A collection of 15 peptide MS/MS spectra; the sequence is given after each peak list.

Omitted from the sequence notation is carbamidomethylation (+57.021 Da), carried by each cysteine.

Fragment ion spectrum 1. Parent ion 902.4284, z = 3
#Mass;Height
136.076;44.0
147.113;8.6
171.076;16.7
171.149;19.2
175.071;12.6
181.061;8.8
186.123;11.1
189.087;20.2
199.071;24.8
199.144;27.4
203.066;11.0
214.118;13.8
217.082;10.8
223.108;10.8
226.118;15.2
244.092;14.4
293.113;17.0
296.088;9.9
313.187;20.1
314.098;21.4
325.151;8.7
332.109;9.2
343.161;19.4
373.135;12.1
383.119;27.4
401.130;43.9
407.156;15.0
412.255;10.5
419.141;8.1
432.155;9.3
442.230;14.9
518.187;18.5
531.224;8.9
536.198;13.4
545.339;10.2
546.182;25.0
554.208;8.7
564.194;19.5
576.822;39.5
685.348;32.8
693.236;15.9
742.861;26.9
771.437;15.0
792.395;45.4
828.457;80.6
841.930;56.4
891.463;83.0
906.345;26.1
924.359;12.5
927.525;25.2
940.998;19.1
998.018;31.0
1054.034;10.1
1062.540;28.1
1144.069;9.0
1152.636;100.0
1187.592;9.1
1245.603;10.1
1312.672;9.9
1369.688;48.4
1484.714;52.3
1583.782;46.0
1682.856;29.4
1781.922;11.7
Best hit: ESDSYENVVVVDGCPQVGPERLEK
Confidence: 99%
Intensity explained: 89%; Protein: Eukaryotic translation initiation factor 3 subunit B (LOC113494682, A0A7E5VL21); Neutral mass: 2704.263 Da; Order not fixed by the main ion series: E1-S2, P15-Q16, P19-E20, R21-E23
Peak annotations:
immonium Y 136.076
y1 147.113
int VV-CO 171.149
int SD-CO 175.071
int NV-CO 186.123
a2 189.087
b2-H2O 199.071
int VV 199.144
int SD 203.066
int NV 214.118
b2 217.082
int PQ 226.118
int EN 244.092
int YE 293.113
int NVV 313.187
b3-H2O 314.098
int ENV-H2O 325.151
b3 332.109
int ENV 343.161
b4-H2O 401.130
int YEN 407.156
int NVVV 412.255
b4 419.141
int VDGC 432.155
int ENVV 442.230
y4 545.339
b5-H2O 564.194
y10++ 576.822
y12++ 685.348
b6-H2O 693.236
y13++ 742.861
y6 771.437
y14++ 792.395
y7 828.457
y15++ 841.930
y16++ 891.463
b8-H2O 906.345
b8 924.359
y8 927.525
y17++ 940.998
y18++ 998.018
y19-NH3++ 1054.034
y19++ 1062.540
y20++ 1144.069
y10 1152.636
y21++ 1187.592
y11 1312.672
y12 1369.688
y13 1484.714
y14 1583.782
y15 1682.856
y16 1781.922

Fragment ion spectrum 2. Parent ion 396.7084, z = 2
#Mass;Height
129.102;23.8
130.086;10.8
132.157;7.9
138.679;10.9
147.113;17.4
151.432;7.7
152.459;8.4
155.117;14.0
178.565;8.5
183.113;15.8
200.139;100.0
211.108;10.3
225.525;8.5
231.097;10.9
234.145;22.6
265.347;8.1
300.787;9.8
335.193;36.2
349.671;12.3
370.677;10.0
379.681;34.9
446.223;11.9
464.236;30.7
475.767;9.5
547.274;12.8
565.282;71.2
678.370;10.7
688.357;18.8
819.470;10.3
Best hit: NLTETSK
Confidence: 99%
Intensity explained: 65%; Protein: Mediator of RNA polymerase II transcription subunit 1 (LOC113498586, A0A7E5W2F2); Neutral mass: 791.402 Da; Order not fixed by the main ion series: none
Peak annotations:
y1-H2O 129.102
y1-NH3 130.086
y1 147.113
a2 200.139
b2-NH3 211.108
int TE 231.097
y2 234.145
y3 335.193
y4-H2O 446.223
y4 464.236
y5-H2O 547.274
y5 565.282
y6 678.370

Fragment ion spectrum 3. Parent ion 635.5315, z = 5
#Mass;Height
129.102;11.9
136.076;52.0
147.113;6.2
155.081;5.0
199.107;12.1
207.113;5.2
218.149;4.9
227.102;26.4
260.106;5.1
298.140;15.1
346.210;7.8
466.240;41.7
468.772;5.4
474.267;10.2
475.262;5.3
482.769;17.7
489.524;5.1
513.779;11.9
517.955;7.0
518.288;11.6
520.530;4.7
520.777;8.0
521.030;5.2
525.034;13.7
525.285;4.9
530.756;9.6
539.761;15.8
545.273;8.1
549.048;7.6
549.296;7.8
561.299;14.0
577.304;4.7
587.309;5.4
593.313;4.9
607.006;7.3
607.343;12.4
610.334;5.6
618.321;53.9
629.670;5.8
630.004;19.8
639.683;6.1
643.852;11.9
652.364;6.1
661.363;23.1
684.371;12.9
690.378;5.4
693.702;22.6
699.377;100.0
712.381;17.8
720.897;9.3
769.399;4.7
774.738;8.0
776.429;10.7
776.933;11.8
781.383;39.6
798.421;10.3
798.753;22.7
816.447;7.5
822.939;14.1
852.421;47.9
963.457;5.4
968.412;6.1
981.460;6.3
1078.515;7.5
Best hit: RPPDARASIPPQHKPGLYNPEAYGSGAGAAK
Confidence: 99%
Intensity explained: 76%; Protein: Brahma-associated protein of 60 kDa isoform X1 (LOC113508807, A0A7E5X4V9); Neutral mass: 3172.621 Da; Order not fixed by the main ion series: R1-D4, A5-I9, P10-Q12, P15-L17, G26-A27, G28-A29
Peak annotations:
y1-H2O 129.102
immonium Y 136.076
y1 147.113
int PG 155.081
int PE-CO 199.107
y2 218.149
int PE 227.102
int PEA 298.140
y4 346.210
b4 466.240
y6 474.267
b13+++ 475.262
b9++ 482.769
b14+++ 517.955
b14+++ isotope 518.288
y12-H2O++ 530.756
y12++ 539.761
int PGLYN 545.273
y7 561.299
b17+++ 607.006
b17+++ isotope 607.343
y8 618.321
b12++ 643.852
b18+++ 661.363
b19+++ 699.377
b13++ 712.381
b21+++ 774.738
b14++ 776.429
b14++ isotope 776.933
y9 781.383
b22+++ 798.421
b22+++ isotope 798.753
b15-NH3++ 816.447
y10 852.421
y11-H2O 963.457
y11 981.460
y12 1078.515

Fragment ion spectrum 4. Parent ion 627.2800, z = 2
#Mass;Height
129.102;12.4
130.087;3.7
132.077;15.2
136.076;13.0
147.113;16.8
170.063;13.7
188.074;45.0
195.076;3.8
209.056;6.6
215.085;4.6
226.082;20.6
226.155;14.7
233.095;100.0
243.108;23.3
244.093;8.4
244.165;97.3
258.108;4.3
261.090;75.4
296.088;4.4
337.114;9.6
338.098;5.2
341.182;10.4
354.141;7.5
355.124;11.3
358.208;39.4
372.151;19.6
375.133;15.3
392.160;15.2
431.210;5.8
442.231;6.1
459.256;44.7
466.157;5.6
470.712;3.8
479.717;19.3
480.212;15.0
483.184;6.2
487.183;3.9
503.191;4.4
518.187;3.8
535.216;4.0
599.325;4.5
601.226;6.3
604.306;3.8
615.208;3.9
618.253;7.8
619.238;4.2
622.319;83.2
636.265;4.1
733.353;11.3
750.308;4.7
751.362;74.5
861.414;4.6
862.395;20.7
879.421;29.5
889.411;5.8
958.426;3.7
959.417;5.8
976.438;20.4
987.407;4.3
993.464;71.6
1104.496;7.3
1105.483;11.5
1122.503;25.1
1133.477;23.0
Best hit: MENQEYTNPK
Confidence: 99%
Intensity explained: 77%; Protein: Glucose-induced degradation protein 8 homolog isoform X1 (LOC113502272, A0A7E5WFU8); Neutral mass: 1252.545 Da; Order not fixed by the main ion series: none
Peak annotations:
y1-H2O 129.102
y1-NH3 130.087
immonium Y 136.076
y1 147.113
int EN-H2O 226.082
y2-H2O 226.155
a2 233.095
int NQ 243.108
int EN 244.093
y2 244.165
int QE 258.108
b2 261.090
y3-NH3 341.182
int ENQ-H2O 354.141
y3 358.208
int ENQ 372.151
b3 375.133
y7-H2O++ 431.210
y4-NH3 442.231
y4 459.256
b4 503.191
int NQEY 535.216
y5-H2O 604.306
b5-NH3 615.208
y5 622.319
y6-H2O 733.353
y6 751.362
y7-H2O 861.414
y7-NH3 862.395
y7 879.421
y8-NH3 976.438
y8 993.464
y9-H2O 1104.496
y9-NH3 1105.483
y9 1122.503

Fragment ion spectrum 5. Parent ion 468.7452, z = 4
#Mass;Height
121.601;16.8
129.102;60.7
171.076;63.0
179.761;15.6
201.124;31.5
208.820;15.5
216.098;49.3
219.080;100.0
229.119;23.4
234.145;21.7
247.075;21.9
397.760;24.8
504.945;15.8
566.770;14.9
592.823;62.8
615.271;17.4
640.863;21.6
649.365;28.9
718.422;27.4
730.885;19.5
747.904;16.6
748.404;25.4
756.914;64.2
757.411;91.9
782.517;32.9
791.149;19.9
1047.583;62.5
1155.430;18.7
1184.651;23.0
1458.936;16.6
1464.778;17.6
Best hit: IDMSQLHSLENTRISK
Confidence: 90%
Intensity explained: 72%; Neutral mass: 1870.952 Da; Order not fixed by the main ion series: I1-D2, S4-Q5, S8-E10, N11-I14, S15-K16
Peak annotations:
y1-H2O 129.102
a2 201.124
int SQ 216.098
int MS 219.080
b2 229.119
y2 234.145
int DM 247.075
y13+++ 504.945
y10++ 592.823
y11-NH3++ 640.863
y11++ 649.365
y6 718.422
y13-H2O++ 747.904
y13-NH3++ 748.404
y13++ 756.914
y13++ isotope 757.411
y9 1047.583
y10 1184.651

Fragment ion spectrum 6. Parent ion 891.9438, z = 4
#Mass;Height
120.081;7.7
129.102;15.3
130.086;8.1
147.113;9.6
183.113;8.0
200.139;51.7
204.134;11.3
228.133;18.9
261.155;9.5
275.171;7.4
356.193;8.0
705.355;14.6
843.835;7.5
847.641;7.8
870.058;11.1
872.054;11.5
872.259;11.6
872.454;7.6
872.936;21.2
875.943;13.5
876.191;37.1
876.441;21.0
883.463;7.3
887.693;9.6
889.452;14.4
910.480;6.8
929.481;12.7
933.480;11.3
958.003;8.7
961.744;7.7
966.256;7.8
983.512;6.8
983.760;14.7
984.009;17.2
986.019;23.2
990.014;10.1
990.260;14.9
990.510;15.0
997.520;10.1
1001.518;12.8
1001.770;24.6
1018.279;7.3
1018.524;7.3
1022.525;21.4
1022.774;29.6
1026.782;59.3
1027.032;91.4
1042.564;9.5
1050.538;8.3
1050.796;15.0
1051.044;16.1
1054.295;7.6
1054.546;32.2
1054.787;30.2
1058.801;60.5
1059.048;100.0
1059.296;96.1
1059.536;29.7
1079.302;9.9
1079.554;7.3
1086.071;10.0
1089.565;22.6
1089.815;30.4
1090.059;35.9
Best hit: [+42.0106]-SAVITRCRVSSEQLDLLLSFM[+15.9949]EEHPDFAAGK
Confidence: 90%
Intensity explained: 18%; Protein: Regulatory protein zeste (LOC113498421, A0A7E5W0Y7); Neutral mass: 3563.746 Da; Order not fixed by the main ion series: S1-D15, F20-H24, P25-A28
Peak annotations:
immonium F 120.081
y1-H2O 129.102
y1-NH3 130.086
y1 147.113
y2 204.134
y3 275.171
y7 705.355
b15++ 872.936
parent-CH4SO++++ 875.943
parent-CH4SO++++ isotope 876.191
parent-CH4SO++++ 2nd isotope 876.441
parent-NH3++++ 887.693
b16++ 929.481
b17++ 986.019
b18++ 1042.564
b19++ 1086.071

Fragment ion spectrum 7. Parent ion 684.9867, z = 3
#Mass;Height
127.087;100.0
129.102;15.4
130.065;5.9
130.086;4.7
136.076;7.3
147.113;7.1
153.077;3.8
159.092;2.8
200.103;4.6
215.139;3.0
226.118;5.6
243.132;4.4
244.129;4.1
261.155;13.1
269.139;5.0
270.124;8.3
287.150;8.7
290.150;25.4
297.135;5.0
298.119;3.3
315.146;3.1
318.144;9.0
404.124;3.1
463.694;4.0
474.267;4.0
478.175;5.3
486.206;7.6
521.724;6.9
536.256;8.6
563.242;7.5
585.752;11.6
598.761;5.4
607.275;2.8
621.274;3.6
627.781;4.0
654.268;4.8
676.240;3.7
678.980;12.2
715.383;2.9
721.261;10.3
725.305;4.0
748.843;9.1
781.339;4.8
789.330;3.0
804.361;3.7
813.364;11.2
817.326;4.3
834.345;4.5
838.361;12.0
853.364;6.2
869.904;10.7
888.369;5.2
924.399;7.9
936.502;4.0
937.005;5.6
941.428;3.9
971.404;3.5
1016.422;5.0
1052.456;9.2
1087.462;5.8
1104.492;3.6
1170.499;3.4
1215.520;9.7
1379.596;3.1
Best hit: QWLEEIDRYACDNVNK
Confidence: 90%
Intensity explained: 29%; Protein: Ras-related protein ORAB-1 (LOC113498457, A0A7E5W145); Neutral mass: 2051.938 Da; Order not fixed by the main ion series: Q1-W2, E5-I6, D7-D12, N13-V14
Peak annotations:
y1-H2O 129.102
y1-NH3 130.086
immonium Y 136.076
y1 147.113
immonium W 159.092
y2-NH3 244.129
y2 261.155
a2 287.150
b2-H2O 297.135
b2-NH3 298.119
b2 315.146
y4 474.267
y10++ 627.781
parent-H2O+++ 678.980
y12++ 748.843
b12-H2O++ 781.339
y13-H2O++ 804.361
y13++ 813.364
b13-H2O++ 838.361
y14++ 869.904

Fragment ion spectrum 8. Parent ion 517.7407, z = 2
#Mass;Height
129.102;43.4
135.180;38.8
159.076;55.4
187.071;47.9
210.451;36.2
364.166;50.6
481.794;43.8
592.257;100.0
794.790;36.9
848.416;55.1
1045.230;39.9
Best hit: DAAGKPMCGK
Confidence: 90%
Intensity explained: 64%; Protein: Transcription initiation factor TFIID subunit 6 (LOC113492730, A0A7E5VCY3); Neutral mass: 1033.467 Da; Order not fixed by the main ion series: D1-A2, A3-K5, P6-M7, C8-K10
Peak annotations:
y1-H2O 129.102
a2 159.076
b2 187.071
y3 364.166
y5 592.257
y8 848.416

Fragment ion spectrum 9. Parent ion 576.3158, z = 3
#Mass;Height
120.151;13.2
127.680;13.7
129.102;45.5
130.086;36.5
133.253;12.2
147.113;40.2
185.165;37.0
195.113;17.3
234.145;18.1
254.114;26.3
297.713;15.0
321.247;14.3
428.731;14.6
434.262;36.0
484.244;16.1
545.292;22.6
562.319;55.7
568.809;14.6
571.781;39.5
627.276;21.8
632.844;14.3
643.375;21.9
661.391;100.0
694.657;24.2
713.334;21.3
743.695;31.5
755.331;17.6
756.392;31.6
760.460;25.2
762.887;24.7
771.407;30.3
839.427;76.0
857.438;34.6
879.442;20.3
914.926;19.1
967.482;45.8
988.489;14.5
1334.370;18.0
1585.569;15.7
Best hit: VISHSSLDQVVQSLSK
Confidence: 90%
Intensity explained: 53%; Protein: Histone-lysine N-methyltransferase ash1 (LOC113503482, A0A7E5WKR1); Neutral mass: 1725.926 Da; Order not fixed by the main ion series: V1-D8, S13-L14
Peak annotations:
y1-H2O 129.102
y1-NH3 130.086
y1 147.113
a2 185.165
y2 234.145
y4 434.262
b9++ 484.244
y5-NH3 545.292
y5 562.319
y6-H2O 643.375
y6 661.391
y7 760.460
b8 839.427
b9 967.482

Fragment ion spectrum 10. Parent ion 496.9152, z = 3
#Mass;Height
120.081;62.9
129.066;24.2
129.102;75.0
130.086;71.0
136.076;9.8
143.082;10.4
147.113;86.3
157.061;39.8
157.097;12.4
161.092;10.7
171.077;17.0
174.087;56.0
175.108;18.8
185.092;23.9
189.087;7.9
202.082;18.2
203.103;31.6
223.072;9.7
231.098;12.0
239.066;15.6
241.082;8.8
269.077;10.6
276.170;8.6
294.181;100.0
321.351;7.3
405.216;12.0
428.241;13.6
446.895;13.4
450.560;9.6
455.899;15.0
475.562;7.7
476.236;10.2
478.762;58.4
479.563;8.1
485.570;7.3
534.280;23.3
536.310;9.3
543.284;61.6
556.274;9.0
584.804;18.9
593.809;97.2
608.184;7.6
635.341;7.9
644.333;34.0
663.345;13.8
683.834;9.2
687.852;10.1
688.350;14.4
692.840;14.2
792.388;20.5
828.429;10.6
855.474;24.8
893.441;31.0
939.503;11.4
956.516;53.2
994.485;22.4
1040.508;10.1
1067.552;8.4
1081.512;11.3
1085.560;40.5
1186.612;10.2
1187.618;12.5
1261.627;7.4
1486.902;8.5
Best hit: NSTTETYRIEFK
Confidence: 99%
Intensity explained: 74%; Protein: non-specific protein-tyrosine kinase (LOC113495033, A0A7E5VM51); Neutral mass: 1487.724 Da; Order not fixed by the main ion series: Y7-R8, I9-E10
Peak annotations:
immonium F 120.081
y1-H2O 129.102
y1-NH3 130.086
immonium Y 136.076
y1 147.113
int ST-CO 161.092
int ST-H2O 171.077
a2 174.087
int TT-CO 175.108
int TT-H2O 185.092
int ST 189.087
b2 202.082
int TT 203.103
int TE 231.098
y2-H2O 276.170
y2 294.181
y3-H2O 405.216
y6++ 428.241
y7++ 478.762
y8-H2O++ 534.280
y4 536.310
y8++ 543.284
y9-H2O++ 584.804
y9++ 593.809
y10++ 644.333
y11++ 687.852
y11++ isotope 688.350
y6 855.474
y7-NH3 939.503
y7 956.516
y8-H2O 1067.552
y8 1085.560
y9 1186.612
y9 isotope 1187.618

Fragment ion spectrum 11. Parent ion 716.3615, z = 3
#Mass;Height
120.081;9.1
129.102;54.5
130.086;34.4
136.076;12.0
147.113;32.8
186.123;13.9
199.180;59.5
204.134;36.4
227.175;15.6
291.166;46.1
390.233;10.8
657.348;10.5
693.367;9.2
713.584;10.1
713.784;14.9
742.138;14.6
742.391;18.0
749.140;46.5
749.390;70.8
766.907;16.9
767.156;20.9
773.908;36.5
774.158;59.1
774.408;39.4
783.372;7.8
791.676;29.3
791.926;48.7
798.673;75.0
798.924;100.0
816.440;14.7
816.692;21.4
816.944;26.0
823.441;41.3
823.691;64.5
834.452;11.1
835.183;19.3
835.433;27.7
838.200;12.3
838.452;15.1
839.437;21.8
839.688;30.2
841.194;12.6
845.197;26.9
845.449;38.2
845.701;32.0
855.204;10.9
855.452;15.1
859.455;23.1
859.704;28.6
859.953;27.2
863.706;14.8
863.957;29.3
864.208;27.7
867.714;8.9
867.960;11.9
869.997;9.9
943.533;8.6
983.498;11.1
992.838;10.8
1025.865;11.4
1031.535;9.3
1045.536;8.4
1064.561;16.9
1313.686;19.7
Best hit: LLEDYEAPLYFRDDLFK
Confidence: 90%
Intensity explained: 17%; Protein: Bifunctional arginine demethylase and lysyl-hydroxylase PSR (LOC113501895, A0A7E5WFT0); Neutral mass: 2146.063 Da; Order not fixed by the main ion series: E3-A7, P8-D14, L15-F16
Peak annotations:
immonium F 120.081
y1-H2O 129.102
y1-NH3 130.086
immonium Y 136.076
y1 147.113
a2 199.180
y3++ 204.134
b2 227.175
y10++ 657.348
y10 1313.686

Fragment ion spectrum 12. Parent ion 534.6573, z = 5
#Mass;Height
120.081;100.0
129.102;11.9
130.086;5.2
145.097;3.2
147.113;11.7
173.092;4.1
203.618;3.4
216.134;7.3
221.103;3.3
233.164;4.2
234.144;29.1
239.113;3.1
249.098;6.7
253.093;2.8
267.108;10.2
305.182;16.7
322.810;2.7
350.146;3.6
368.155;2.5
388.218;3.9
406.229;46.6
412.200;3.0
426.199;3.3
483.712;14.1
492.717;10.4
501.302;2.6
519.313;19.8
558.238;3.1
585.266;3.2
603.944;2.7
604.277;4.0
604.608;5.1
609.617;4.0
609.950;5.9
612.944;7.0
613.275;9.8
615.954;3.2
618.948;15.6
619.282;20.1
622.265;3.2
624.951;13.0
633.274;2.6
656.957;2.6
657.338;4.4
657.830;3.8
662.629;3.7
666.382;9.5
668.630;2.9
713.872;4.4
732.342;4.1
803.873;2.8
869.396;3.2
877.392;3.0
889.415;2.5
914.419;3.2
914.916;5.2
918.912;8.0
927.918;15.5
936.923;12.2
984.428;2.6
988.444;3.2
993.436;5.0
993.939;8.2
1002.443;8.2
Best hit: EHTHQVHDMQLSRDGTMFITASK
Confidence: 99%
Intensity explained: 76%; Protein: Eukaryotic translation initiation factor 3 subunit I (LOC113494477, A0A7E5VK21); Neutral mass: 2668.250 Da; Order not fixed by the main ion series: E1-H2, H4-Q5, L11-T16
Peak annotations:
immonium F 120.081
y1-H2O 129.102
y1-NH3 130.086
int TA-CO 145.097
y1 147.113
int TA 173.092
y4++ 203.618
y2-H2O 216.134
y2 234.144
a2 239.113
b2-H2O 249.098
int HD 253.093
b2 267.108
y3 305.182
b3-H2O 350.146
b3 368.155
y4-H2O 388.218
y4 406.229
b7-H2O++ 426.199
b8-H2O++ 483.712
b8++ 492.717
y5-H2O 501.302
y5 519.313
b9++ 558.238
b10++ 622.265
b16+++ 624.951
b5 633.274
y6 666.382
b17+++ 668.630
y13++ 713.872
b6 732.342
b7 869.396
b15-H2O++ 877.392
b16-H2O++ 927.918
b16++ 936.923
b8 984.428
b17-H2O++ 993.436
b17-H2O++ isotope 993.939
b17++ 1002.443

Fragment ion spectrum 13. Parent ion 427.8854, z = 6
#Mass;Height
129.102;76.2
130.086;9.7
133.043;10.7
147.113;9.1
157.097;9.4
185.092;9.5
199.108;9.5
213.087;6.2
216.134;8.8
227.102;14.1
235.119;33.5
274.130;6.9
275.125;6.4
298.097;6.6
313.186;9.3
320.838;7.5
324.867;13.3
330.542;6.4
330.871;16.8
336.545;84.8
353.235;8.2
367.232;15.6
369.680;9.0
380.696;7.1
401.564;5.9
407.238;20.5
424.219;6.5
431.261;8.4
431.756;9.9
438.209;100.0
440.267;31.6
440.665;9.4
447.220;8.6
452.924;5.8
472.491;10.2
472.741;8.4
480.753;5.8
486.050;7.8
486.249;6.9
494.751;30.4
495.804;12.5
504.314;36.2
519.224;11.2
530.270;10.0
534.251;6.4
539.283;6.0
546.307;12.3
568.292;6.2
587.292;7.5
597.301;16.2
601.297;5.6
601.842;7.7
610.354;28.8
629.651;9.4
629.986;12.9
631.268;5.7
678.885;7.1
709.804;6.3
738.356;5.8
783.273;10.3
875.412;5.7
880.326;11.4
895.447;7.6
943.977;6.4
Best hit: HPSKPEPSGECHPDLRLRGHQK
Confidence: 90%
Intensity explained: 47%; Protein: Probable histone-binding protein Caf1 (LOC113509042, A0A7E5X604); Neutral mass: 2561.269 Da; Order not fixed by the main ion series: H1-P2, S3-E6, G9-C11, P13-D14, L15-Q21
Peak annotations:
y1-H2O 129.102
y1-NH3 130.086
immonium C(cam) 133.043
y1 147.113
b2 235.119
int PSK 313.186
y8+++ 336.545
y10+++ 407.238
y11+++ 452.924
y8-NH3++ 495.804
y8++ 504.314
b14+++ 519.224
b5-NH3 530.270
int PSKPE 539.283
y14+++ 568.292
y15+++ 597.301
y10-NH3++ 601.842
y10++ 610.354
y16+++ 629.651
y16+++ isotope 629.986
y11++ 678.885
y15++ 895.447
y16++ 943.977

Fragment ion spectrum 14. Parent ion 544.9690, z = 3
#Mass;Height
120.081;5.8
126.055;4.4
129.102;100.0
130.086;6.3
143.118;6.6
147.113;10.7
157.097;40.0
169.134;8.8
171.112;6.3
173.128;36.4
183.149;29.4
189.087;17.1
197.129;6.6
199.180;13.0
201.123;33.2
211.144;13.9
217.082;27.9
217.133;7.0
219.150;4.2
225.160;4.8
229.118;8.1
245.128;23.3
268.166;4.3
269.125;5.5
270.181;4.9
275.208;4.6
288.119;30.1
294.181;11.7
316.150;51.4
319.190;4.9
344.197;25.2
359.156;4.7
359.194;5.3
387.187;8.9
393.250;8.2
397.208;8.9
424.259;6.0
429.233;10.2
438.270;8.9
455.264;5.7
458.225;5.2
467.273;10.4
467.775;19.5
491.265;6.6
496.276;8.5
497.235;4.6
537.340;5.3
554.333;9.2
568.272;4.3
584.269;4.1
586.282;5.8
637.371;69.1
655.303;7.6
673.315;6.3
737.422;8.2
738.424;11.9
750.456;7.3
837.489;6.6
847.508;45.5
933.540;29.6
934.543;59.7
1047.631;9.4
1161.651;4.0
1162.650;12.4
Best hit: SEAVAGASLPLPFVFK
Confidence: 99%
Intensity explained: 47%; Protein: 60S ribosomal protein L4 (LOC113508986, A0A7E5X5U8); Neutral mass: 1631.885 Da; Order not fixed by the main ion series: S1-E2, G6-A7, P12-F13
Peak annotations:
immonium F 120.081
y1-H2O 129.102
y1-NH3 130.086
y1 147.113
a2 189.087
y3++ 197.129
b2 217.082
b3 288.119
y2 294.181
y5++ 319.190
int PFV 344.197
a4 359.194
b4 387.187
y3 393.250
y7++ 424.259
int PLPF 455.264
b5 458.225
int PFVF 491.265
b6-H2O 497.235
int PLPFV 554.333
b7-H2O 568.272
b7 586.282
y5 637.371
b8-H2O 655.303
b8 673.315
y6 750.456
y7 847.508
y9 1047.631

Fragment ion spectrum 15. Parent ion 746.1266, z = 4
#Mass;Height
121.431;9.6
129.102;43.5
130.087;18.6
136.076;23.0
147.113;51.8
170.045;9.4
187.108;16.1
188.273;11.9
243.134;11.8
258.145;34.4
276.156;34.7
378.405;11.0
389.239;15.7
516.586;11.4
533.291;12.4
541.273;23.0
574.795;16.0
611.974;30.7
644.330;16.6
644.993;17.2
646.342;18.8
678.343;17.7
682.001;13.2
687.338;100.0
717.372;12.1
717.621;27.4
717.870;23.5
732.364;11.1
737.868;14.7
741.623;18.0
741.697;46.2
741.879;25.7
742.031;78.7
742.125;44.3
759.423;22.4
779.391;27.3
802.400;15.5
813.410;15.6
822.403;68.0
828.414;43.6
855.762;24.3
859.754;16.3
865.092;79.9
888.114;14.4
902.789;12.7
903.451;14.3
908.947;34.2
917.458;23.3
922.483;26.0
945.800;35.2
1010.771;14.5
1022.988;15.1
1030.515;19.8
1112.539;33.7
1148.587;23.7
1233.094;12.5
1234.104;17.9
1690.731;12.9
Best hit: DVIEERHRHRYEVNPEYIEQLEK
Confidence: 90%
Intensity explained: 75%; Protein: CTP synthase (LOC113507725, A0A7E5X1B5); Neutral mass: 2980.477 Da; Order not fixed by the main ion series: V2-N14
Peak annotations:
y1-H2O 129.102
y1-NH3 130.087
immonium Y 136.076
y1 147.113
a2 187.108
int IE 243.134
y2-H2O 258.145
y2 276.156
y3 389.239
y9++ 574.795
b14+++ 611.974
b15+++ 644.330
y5 646.342
b16+++ 687.338
y22++++ 717.372
y22++++ isotope 717.621
y22++++ 2nd isotope 717.870
b11-NH3++ 737.868
parent-H2O++++ 741.623
b17+++ 741.697
parent-NH3++++ 741.879
b17+++ isotope 742.031
parent-NH3++++ isotope 742.125
y6 759.423
b18+++ 779.391
b12-NH3++ 802.400
b19+++ 822.403
b20+++ 865.092
b21+++ 902.789
b14-NH3++ 908.947
b14++ 917.458
y7 922.483
b22+++ 945.800
b16++ 1030.515
y9 1148.587
b19++ 1233.094

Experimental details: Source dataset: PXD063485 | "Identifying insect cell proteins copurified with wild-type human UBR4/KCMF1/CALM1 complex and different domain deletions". Species of origin: Trichoplusia ni. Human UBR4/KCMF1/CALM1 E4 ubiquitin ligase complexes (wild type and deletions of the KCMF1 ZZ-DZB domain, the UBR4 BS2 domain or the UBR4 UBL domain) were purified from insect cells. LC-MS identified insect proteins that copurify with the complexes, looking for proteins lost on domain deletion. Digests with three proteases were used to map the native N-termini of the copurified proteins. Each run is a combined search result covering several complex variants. Sample details: strain: High Five cells; material: purified recombinant human UBR4/KCMF1/CALM1 complex with copurified insect proteins; extract: HisTrap affinity and size-exclusion purification. Protease: trypsin. Recorded with HCD fragmentation (instrument: Orbitrap Exploris 480).